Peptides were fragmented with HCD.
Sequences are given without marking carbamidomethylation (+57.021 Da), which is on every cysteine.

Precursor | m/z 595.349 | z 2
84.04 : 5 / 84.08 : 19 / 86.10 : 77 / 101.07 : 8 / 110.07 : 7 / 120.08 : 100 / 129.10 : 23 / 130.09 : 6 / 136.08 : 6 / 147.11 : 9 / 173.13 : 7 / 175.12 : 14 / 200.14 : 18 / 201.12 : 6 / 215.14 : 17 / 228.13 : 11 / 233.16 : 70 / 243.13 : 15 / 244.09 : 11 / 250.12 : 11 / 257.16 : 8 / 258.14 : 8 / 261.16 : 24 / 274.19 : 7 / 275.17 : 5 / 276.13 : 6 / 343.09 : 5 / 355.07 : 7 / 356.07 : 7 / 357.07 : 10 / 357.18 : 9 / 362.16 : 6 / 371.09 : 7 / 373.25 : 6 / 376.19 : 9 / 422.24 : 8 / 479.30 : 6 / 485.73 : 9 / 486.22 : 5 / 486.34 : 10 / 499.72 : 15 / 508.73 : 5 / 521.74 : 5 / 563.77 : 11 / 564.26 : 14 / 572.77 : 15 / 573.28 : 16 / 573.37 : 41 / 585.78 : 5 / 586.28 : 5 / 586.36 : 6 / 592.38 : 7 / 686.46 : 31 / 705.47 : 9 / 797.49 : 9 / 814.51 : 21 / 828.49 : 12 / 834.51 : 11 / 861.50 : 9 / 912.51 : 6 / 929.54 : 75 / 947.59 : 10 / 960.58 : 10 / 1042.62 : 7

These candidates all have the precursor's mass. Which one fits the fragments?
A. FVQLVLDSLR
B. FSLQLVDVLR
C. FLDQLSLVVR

FLDQLSLVVR, choice C.

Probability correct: 99%
Fragment matches: 175.12 = y1 | 274.19 = y2 | 373.25 = y3 | 486.34 = y4 | 573.37 = y5 | 686.46 = y6 | 814.51 = y7 | 929.54 = y8 | 1042.62 = y9 | 261.16 = b2 | 376.19 = b3 | 257.16 = y2-17 | 797.49 = y7-17 | 912.51 = y8-17 | 233.16 = a2 | 173.13 = int(LS-28) | 201.12 = int(LS) | 244.09 = int(DQ) | 357.18 = int(LDQ) | 84.04 = imm Q-17 | 86.10 = imm L/I | 101.07 = imm Q | 120.08 = imm F